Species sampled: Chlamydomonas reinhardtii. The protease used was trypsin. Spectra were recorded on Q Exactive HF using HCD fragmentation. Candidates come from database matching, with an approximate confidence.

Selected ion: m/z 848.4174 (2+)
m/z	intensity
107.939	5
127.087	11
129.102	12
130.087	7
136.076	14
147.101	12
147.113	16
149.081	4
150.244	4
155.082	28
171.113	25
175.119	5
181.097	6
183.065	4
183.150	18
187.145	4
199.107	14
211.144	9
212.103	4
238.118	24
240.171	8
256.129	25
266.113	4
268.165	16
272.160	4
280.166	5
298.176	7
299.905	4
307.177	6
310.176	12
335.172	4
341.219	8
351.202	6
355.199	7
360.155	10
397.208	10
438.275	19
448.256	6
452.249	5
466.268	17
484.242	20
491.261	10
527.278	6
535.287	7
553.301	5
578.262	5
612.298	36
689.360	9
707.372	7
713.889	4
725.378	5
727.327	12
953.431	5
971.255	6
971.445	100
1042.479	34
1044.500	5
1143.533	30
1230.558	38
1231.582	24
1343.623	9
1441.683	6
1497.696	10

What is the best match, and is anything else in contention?
PTGPLSTAPFDGASSYK - almost certain, 99%

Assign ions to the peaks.
127.087 = int. GP-CO, 129.102 = y(1)-H2O, 130.087 = y(1)-NH3, 136.076 = imm. Y, 147.113 = y(1), 155.082 = int. GP, 171.113 = a(2), 181.097 = b(2)-H2O, 183.150 = int. PL-CO, 199.107 = b(2), 211.144 = int. PL, 238.118 = b(3)-H2O, 256.129 = b(3), 268.165 = int. GPL, 280.166 = int. PLS-H2O, 298.176 = int. PLS, 310.176 = y(2), 335.172 = b(4)-H2O, 355.199 = int. GPLS, 360.155 = int. PFD, 397.208 = y(3), 448.256 = b(5)-H2O, 466.268 = b(5), 484.242 = y(4), 535.287 = b(6)-H2O, 553.301 = b(6), 612.298 = y(6), 707.372 = b(8)-H2O, 725.378 = b(8), 727.327 = y(7), 953.431 = y(9)-H2O, 971.445 = y(9), 1042.479 = y(10), 1143.533 = y(11), 1230.558 = y(12), 1497.696 = y(15)